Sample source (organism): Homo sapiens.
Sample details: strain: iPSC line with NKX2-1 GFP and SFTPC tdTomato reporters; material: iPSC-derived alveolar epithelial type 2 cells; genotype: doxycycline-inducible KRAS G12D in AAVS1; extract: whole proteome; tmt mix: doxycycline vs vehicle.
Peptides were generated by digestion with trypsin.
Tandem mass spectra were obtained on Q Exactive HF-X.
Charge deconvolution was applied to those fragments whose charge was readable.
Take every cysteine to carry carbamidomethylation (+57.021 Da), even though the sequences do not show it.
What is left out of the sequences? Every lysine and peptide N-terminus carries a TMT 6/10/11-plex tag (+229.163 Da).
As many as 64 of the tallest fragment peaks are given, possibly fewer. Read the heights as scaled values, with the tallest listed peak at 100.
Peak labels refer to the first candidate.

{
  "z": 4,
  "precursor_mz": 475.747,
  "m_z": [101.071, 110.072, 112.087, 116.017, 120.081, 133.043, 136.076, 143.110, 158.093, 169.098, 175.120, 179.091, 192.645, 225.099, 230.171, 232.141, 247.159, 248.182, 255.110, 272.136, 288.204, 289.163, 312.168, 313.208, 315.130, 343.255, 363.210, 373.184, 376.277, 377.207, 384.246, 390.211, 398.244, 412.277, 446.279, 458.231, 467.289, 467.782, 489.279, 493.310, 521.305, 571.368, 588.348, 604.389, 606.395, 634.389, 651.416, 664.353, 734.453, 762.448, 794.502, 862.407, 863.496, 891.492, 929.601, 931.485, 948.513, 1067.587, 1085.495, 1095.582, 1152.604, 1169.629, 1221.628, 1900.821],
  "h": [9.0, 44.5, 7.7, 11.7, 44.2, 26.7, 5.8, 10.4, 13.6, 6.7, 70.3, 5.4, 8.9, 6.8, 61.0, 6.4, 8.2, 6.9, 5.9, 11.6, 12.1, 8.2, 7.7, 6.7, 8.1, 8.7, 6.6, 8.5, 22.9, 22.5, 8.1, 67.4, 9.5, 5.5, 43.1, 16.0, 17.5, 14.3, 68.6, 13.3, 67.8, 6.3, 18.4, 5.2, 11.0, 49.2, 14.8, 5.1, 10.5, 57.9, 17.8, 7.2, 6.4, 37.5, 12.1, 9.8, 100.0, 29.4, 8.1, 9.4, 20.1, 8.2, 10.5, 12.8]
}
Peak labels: 175.120 (y1 +R), 289.163 (y2 +N), 390.211 (y3 +T), 489.279 (y4 +V), 588.348 (y5 +V), 384.246 (b2 +PG), 521.305 (b3 +H), 634.389 (b4 +L), 762.448 (b5 +Q), 891.492 (b6 +E), 948.513 (b7 +G), 1095.582 (b8 +F), 1152.604 (b9 +G), 158.093 (y1-NH3), 272.136 (y2-NH3), 373.184 (y3-NH3), 931.485 (b7-NH3), 493.310 (a3), 606.395 (a4), 734.453 (a5), 863.496 (a6), 1067.587 (a8), 315.130 (internal QEG), 101.071 (Q immonium), 110.072 (H immonium), 112.087 (R-NH3 immonium), 120.081 (F immonium), 133.043 (C(cam) immonium), 230.171 (cleaved tag)
Candidate: PGHLQEGFGCVVTNR
Match confidence: 0.99
Alternatives: -
Modifications: only the fixed ones; Theoretical neutral mass: 1898.9624 Da; Explained intensity: 70%; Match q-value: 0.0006; Protein's organism: Homo sapiens; Precursor neutral mass: 1898.959 Da